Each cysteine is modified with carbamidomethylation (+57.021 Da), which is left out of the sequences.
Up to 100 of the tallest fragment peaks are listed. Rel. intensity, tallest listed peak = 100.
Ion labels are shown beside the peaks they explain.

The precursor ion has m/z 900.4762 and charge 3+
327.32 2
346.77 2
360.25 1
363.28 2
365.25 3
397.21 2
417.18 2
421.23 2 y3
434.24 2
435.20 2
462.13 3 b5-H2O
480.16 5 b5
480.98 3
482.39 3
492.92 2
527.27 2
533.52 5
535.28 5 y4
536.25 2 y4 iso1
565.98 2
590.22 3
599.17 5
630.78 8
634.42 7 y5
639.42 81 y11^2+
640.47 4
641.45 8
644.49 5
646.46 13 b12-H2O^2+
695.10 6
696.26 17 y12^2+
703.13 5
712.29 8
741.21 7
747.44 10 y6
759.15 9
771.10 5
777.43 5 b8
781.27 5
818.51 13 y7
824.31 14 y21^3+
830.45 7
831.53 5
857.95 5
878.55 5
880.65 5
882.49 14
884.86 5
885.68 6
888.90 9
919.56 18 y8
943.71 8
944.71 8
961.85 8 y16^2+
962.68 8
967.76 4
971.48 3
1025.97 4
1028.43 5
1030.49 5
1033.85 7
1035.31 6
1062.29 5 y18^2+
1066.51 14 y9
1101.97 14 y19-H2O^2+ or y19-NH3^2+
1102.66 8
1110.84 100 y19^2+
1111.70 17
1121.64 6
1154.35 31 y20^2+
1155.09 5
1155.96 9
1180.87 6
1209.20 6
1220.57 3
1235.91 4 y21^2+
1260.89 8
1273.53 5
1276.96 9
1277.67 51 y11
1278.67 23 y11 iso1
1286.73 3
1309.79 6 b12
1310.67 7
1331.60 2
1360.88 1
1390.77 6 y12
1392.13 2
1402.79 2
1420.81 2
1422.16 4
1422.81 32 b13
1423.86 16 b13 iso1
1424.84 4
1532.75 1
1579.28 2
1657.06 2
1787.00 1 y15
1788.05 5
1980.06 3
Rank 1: GGDYSPSIK(+8)PWILPNFTALVNHEK(+8)
Estimated confidence: 99%
Runners-up: none found
Modified residues: a heavy SILAC label on K9 and a heavy SILAC label on K24
Formula: C113[13C]12H187N27[15N]4O35
Backbone bonds with an ion: 15 of 23
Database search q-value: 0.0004
Protein: Pyridine nucleotide-disulphide oxidoreductase (NWMN_1388, A0A0H3K8L5)
Residues: 188-211
Neutral mass: 2698.407 Da
Residues whose order the peaks leave open: G1-D3, S7-I8, P10-I12, P14-N15, H22-K24

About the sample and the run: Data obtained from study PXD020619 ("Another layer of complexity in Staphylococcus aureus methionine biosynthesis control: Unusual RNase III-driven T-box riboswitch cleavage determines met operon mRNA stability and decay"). Sampled organism(s): Staphylococcus aureus subsp. aureus str. Newman. enzyme=trypsin. Low-resolution MS/MS; allow 0.5 m/z on fragment masses.